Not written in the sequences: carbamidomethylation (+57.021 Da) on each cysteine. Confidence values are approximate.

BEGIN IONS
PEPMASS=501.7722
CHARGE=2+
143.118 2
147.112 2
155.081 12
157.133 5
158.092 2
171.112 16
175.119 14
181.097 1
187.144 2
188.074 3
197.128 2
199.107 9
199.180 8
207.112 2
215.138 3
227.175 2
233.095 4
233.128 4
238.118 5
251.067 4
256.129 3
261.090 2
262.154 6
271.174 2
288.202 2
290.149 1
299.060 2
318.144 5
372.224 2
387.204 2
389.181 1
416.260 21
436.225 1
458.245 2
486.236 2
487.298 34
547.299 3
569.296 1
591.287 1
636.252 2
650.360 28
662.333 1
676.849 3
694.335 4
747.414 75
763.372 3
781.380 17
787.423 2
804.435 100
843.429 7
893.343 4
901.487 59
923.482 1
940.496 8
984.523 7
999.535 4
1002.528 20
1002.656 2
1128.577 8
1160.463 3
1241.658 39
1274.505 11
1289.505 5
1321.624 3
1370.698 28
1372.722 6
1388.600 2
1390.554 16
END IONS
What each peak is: 175.119: y1; 288.202: y2; 416.260: y4; 487.298: y5; 650.360: y6; 747.414: y7; 804.435: y8; 901.487: y9; 199.107: b2; 256.129: b3; 158.092: y1-NH3; 271.174: y2-NH3; 181.097: b2-H2O; 238.118: b3-H2O; 171.112: a2; 155.081: int(PG); 318.144: int(GPY); 389.181: int(GPYA); 486.236: int(PGPYA)
Call: TPGPYAGALR
Confidence: 99%
Other candidates: -
Mods: none
Elemental formula: C45H71N13O13
Theoretical neutral mass: 1001.5294 Da
Error: +0.4 ppm
Intensity explained: 59%
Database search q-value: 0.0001
Residues whose order the peaks leave open: G7-A8

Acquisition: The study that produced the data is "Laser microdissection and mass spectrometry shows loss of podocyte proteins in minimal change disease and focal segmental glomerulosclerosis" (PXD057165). Sample source (organism): Homo sapiens. The sample: material: kidney glomeruli (laser-microdissected, FFPE biopsy); clinical group: membranous nephropathy. Digestion enzyme: trypsin. Data were collected on Q Exactive.